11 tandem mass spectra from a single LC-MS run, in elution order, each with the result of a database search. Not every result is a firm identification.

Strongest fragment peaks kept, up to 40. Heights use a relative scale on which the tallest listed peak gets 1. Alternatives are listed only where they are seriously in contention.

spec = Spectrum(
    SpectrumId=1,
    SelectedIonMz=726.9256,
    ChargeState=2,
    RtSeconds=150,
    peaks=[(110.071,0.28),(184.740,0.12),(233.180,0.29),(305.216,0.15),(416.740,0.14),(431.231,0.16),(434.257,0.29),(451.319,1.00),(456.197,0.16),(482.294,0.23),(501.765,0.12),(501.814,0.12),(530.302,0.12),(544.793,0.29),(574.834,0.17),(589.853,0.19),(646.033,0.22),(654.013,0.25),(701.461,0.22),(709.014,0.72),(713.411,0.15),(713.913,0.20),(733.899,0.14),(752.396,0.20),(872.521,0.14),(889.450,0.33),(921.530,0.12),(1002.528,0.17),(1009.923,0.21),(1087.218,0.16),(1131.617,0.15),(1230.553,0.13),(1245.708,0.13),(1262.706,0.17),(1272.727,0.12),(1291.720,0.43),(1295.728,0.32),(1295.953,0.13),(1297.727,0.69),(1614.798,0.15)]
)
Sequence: [+304.2071]-EFGGGHIK[+304.2071] (prob. 98%)
Mods: a TMTpro tag on the N-terminus and a TMTpro tag on K8
Monoisotopic mass: 1451.8382 Da
Bonds covered: 5 of 7
Assigned peaks:
| m/z | ion |
|---|---|
| 451.319 | y1 |
| 701.461 | y3 |
| 872.521 | y6 |
| 434.257 | b1 |
| 752.396 | b5 |
| 889.450 | b6 |
| 1002.528 | b7 |
| 501.765 | b7(2+) |
| 110.071 | imm(H) |
| 305.216 | tag ion |

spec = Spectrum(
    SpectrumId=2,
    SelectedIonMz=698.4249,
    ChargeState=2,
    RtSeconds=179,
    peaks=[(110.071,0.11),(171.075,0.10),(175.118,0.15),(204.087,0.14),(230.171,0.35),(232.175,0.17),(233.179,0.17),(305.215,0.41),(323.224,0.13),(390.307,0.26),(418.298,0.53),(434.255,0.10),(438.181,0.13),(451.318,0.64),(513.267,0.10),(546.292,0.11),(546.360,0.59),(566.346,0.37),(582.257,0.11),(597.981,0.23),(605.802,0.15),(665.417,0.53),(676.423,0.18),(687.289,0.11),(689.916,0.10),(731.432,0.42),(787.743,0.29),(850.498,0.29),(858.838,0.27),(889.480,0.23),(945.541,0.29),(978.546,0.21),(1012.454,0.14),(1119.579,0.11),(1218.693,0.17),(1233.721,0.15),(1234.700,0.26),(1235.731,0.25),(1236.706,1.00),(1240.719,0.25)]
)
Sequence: [+304.2071]-LQGQVDK[+304.2071] (prob. 98%)
Mods: a TMTpro tag on the N-terminus and a TMTpro tag on K7
Monoisotopic mass: 1394.8379 Da
Bonds covered: 5 of 6
From protein: Spectrin beta chain, erythrocytic (SPTB, P11277)
Residues: 1664-1670
Assigned peaks:
| m/z | ion |
|---|---|
| 451.318 | y1 |
| 566.346 | y2 |
| 665.417 | y3 |
| 850.498 | y5 |
| 978.546 | y6 |
| 418.298 | b1 |
| 546.360 | b2 |
| 731.432 | b4 |
| 945.541 | b6 |
| 390.307 | a1 |
| 689.916 | precursor-17(2+) |
| 305.215 | tag ion |

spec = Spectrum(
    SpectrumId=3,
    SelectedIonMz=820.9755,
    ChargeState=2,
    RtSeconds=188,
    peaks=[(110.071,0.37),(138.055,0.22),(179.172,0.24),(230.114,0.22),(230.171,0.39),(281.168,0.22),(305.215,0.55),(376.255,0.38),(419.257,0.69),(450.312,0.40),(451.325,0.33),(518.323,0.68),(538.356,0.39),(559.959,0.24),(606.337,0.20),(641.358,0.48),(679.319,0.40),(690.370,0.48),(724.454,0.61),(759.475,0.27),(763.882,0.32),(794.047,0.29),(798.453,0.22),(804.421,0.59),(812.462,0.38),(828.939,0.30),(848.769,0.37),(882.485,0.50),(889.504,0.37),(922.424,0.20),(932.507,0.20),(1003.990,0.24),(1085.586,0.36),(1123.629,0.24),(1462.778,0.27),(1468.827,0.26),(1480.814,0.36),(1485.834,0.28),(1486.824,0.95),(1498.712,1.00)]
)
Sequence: [+304.2071]-NVLQGGESTK[+304.2071] (prob. 90%)
Mods: a TMTpro tag on the N-terminus and a TMTpro tag on K10
Monoisotopic mass: 1639.9390 Da
Bonds covered: 4 of 9
From protein: A-kinase anchor protein 13 (AKAP13, Q12802)
Residues: 496-505
Assigned peaks:
| m/z | ion |
|---|---|
| 451.325 | y1 |
| 882.485 | y6 |
| 1123.629 | y8 |
| 419.257 | b1 |
| 518.323 | b2 |
| 759.475 | b4 |
| 812.462 | precursor-17(2+) |
| 305.215 | tag ion |

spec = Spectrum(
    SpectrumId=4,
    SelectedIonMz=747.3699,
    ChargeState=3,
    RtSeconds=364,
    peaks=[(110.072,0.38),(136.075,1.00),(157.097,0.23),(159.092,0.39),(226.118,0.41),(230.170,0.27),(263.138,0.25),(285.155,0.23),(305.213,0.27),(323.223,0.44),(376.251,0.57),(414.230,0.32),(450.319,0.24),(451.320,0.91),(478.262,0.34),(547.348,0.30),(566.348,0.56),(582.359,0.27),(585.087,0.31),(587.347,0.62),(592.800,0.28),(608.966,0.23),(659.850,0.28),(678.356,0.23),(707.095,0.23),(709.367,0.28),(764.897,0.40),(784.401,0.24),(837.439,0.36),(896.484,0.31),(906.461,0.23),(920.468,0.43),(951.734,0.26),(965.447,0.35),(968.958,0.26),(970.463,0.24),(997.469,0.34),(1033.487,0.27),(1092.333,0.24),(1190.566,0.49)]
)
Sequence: [+304.2071]-APNYSC[+57.0215]VM[+15.9949]TGSWDK[+304.2071] (prob. 99%)
Mods: a TMTpro tag on the N-terminus, carbamidomethylation on C6, oxidation on M8 and a TMTpro tag on K14
Monoisotopic mass: 2239.0899 Da
Bonds covered: 7 of 13
From protein: mRNA export factor RAE1 (RAE1, P78406)
Residues: 138-151
Assigned peaks:
| m/z | ion |
|---|---|
| 451.320 | y1 |
| 566.348 | y2 |
| 896.484 | y5 |
| 376.251 | b1 |
| 587.347 | b3 |
| 837.439 | b5 |
| 997.469 | b6 |
| 136.075 | imm(Y) |
| 159.092 | imm(W) |
| 305.213 | tag ion |

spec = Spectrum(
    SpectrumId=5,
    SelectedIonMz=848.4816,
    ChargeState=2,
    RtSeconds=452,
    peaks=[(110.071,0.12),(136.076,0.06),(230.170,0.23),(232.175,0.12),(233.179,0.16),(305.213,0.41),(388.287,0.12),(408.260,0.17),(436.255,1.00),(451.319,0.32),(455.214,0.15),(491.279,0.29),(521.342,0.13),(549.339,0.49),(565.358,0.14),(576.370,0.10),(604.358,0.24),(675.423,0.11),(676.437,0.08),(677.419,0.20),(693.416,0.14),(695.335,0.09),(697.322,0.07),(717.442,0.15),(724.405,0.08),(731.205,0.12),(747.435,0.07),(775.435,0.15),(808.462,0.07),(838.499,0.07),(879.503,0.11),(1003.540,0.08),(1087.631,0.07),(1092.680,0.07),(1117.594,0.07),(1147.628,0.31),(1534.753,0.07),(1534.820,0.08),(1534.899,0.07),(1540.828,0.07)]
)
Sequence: [+304.2071]-MLPEIDQNK[+304.2071] (prob. 99%)
Mods: a TMTpro tag on the N-terminus and a TMTpro tag on K9
Monoisotopic mass: 1694.9522 Da
Bonds covered: 6 of 8
From protein: Eukaryotic translation initiation factor 4 gamma 2 (EIF4G2, P78344)
Residues: 704-712
Assigned peaks:
| m/z | ion |
|---|---|
| 451.319 | y1 |
| 565.358 | y2 |
| 693.416 | y3 |
| 1147.628 | y7 |
| 436.255 | b1 |
| 549.339 | b2 |
| 775.435 | b4 |
| 1003.540 | b6 |
| 408.260 | a1 |
| 521.342 | a2 |
| 747.435 | a4 |
| 455.214 | PEID internal |
| 305.213 | tag ion |

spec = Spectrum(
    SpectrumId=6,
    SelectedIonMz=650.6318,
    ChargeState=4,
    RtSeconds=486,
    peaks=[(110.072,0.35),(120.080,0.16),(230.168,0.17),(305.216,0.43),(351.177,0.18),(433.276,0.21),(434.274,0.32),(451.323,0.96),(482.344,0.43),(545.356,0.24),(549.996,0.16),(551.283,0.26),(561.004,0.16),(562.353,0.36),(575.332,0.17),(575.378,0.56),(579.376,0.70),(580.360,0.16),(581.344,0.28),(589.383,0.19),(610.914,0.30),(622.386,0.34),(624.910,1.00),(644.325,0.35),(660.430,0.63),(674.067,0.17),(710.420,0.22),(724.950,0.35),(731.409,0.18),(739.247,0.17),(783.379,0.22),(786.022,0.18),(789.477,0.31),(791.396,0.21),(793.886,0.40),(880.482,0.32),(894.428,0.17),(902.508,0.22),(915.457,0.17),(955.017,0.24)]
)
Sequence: [+304.2071]-IK[+304.2071]LEGVAEETDNLQK[+304.2071] (prob. 99%)
Mods: a TMTpro tag on the N-terminus, a TMTpro tag on K2 and a TMTpro tag on K15
Monoisotopic mass: 2598.5050 Da
Bonds covered: 8 of 14
From protein: Laminin subunit alpha-1 (LAMA1, P25391)
Residues: 1617-1631
Assigned peaks:
| m/z | ion |
|---|---|
| 451.323 | y1 |
| 579.376 | y2 |
| 482.344 | b3(2+) |
| 575.378 | b5(2+) |
| 624.910 | b6(2+) |
| 660.430 | b7(2+) |
| 724.950 | b8(2+) |
| 789.477 | b9(2+) |
| 562.353 | y2-17 |
| 305.216 | tag ion |

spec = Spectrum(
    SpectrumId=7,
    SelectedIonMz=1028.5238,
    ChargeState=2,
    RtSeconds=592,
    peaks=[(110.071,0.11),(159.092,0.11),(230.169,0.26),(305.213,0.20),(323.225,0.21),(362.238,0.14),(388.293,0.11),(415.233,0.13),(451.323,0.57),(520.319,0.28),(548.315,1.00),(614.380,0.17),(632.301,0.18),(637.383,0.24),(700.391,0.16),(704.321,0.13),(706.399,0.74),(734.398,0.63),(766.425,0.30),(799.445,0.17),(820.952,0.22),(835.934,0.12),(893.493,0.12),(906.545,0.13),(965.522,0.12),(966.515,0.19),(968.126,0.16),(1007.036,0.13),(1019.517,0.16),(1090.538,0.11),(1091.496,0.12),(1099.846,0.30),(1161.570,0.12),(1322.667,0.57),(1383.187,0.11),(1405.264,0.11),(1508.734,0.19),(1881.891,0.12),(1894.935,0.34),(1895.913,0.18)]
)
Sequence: [+304.2071]-GWWPC[+57.0215]VAEEGEK[+304.2071] (prob. 99%)
Mods: a TMTpro tag on the N-terminus, carbamidomethylation on C5 and a TMTpro tag on K12
Monoisotopic mass: 2055.0381 Da
Bonds covered: 8 of 11
From protein: Dysferlin (DYSF, O75923)
Residues: 1967-1978
Assigned peaks:
| m/z | ion |
|---|---|
| 451.323 | y1 |
| 637.383 | y3 |
| 766.425 | y4 |
| 966.515 | y6 |
| 1322.667 | y9 |
| 1508.734 | y10 |
| 362.238 | b1 |
| 548.315 | b2 |
| 734.398 | b3 |
| 1090.538 | b6 |
| 1161.570 | b7 |
| 520.319 | a2 |
| 706.399 | a3 |
| 1019.517 | precursor-18(2+) |
| 159.092 | imm(W) |
| 305.213 | tag ion |

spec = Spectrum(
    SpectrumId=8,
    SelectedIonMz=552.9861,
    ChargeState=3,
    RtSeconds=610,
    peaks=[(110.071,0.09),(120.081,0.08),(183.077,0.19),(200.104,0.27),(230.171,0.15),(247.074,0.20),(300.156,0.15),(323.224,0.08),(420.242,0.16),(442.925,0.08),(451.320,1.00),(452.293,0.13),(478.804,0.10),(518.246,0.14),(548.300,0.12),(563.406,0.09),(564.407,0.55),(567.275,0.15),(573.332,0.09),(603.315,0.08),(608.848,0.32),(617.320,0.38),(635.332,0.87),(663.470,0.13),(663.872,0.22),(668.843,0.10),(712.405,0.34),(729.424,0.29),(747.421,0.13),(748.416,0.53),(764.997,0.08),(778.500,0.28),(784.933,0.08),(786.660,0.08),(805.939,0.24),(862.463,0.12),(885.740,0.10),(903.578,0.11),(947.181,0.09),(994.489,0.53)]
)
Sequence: [+304.2071]-DQSIMDVLK[+304.2071] (prob. 99%)
Mods: a TMTpro tag on the N-terminus and a TMTpro tag on K9
Monoisotopic mass: 1655.9413 Da
Bonds covered: 8 of 8
From protein: E3 ubiquitin-protein ligase UBR3 (UBR3, Q6ZT12)
Residues: 369-377
Assigned peaks:
| m/z | ion |
|---|---|
| 451.320 | y1 |
| 564.407 | y2 |
| 663.470 | y3 |
| 778.500 | y4 |
| 420.242 | b1 |
| 548.300 | b2 |
| 635.332 | b3 |
| 748.416 | b4 |
| 994.489 | b6 |
| 617.320 | b3-18 |
| 247.074 | MD internal |

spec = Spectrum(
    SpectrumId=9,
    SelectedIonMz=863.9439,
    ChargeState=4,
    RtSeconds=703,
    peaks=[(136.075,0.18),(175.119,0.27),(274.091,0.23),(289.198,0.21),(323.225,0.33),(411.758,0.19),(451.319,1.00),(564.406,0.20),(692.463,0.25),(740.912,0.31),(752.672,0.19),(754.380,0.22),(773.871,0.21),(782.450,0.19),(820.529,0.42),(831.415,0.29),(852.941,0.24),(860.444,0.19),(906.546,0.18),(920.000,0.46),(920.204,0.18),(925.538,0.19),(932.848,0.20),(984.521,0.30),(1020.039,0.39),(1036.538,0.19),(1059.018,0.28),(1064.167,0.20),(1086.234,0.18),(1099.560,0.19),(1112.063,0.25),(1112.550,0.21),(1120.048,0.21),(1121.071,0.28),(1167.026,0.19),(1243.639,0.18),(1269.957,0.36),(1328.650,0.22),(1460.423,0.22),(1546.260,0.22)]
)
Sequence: [+304.2071]-LGNLQTLDLSHNDIEASDC[+57.0215]C[+57.0215]SLQLK[+304.2071] (prob. 90%)
Mods: a TMTpro tag on the N-terminus, carbamidomethylation on C19, carbamidomethylation on C20 and a TMTpro tag on K25
Monoisotopic mass: 3451.7573 Da
Bonds covered: 7 of 24
From protein: CD180 antigen (CD180, Q99467)
Residues: 369-393
Assigned peaks:
| m/z | ion |
|---|---|
| 451.319 | y1 |
| 564.406 | y2 |
| 692.463 | y3 |
| 920.000 | b14(2+) |
| 984.521 | b15(2+) |
| 1020.039 | b16(2+) |
| 1121.071 | b18(2+) |
| 1112.063 | b18-18(2+) |
| 1112.550 | b18-17(2+) |

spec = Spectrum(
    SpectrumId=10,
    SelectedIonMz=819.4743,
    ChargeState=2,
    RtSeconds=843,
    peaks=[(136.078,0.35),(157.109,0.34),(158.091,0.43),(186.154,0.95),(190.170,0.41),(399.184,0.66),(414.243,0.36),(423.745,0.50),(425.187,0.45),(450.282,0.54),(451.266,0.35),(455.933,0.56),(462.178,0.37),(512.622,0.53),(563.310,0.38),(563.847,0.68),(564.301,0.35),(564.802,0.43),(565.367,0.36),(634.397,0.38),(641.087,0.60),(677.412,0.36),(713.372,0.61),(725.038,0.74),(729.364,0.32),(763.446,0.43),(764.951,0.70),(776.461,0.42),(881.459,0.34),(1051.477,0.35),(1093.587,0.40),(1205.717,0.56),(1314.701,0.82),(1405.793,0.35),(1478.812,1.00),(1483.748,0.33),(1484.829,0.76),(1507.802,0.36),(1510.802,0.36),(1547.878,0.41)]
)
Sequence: [+304.2071]-EELVAVLELYR (prob. 60%)
Assigned peaks:
| m/z | ion |
|---|---|
| 451.266 | y3 |
| 563.310 | b2 |
| 157.109 | y1-18 |
| 158.091 | y1-17 |
| 423.745 | y7-17(2+) |
| 136.078 | imm(Y) |

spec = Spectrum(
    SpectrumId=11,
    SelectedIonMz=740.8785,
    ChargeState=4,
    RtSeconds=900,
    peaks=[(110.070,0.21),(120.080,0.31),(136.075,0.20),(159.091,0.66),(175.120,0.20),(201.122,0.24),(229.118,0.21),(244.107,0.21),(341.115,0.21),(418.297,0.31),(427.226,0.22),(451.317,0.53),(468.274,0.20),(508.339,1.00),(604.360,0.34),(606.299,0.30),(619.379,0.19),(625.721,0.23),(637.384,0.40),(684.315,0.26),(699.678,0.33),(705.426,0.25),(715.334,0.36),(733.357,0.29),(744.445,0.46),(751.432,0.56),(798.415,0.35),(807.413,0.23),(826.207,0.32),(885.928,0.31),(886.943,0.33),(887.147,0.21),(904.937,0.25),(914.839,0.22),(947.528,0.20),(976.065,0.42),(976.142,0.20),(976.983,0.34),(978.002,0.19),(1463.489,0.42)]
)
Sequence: [+304.2071]-LADFWGNNNEILSGLDMEEGK[+304.2071] (prob. 90%)
Mods: a TMTpro tag on the N-terminus and a TMTpro tag on K21
Monoisotopic mass: 2959.4883 Da
Bonds covered: 6 of 20
From protein: Transport and Golgi organization protein 2 homolog (TANGO2, Q6ICL3)
Residues: 36-56
Assigned peaks:
| m/z | ion |
|---|---|
| 451.317 | y1 |
| 508.339 | y2 |
| 637.384 | y3 |
| 418.297 | b1 |
| 604.360 | b3 |
| 751.432 | b4 |
| 619.379 | y3-18 |
| 120.080 | imm(F) |
| 159.091 | imm(W) |

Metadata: The sample was prepared from Homo sapiens. Experimental condition: run type: fraction series; material: spinal cord tissue; extract: high-pH reversed-phase peptide fraction; fraction: 87. Peptides were produced with trypsin as the protease. The fragmentation method was HCD, and the measurements were made on Orbitrap Astral.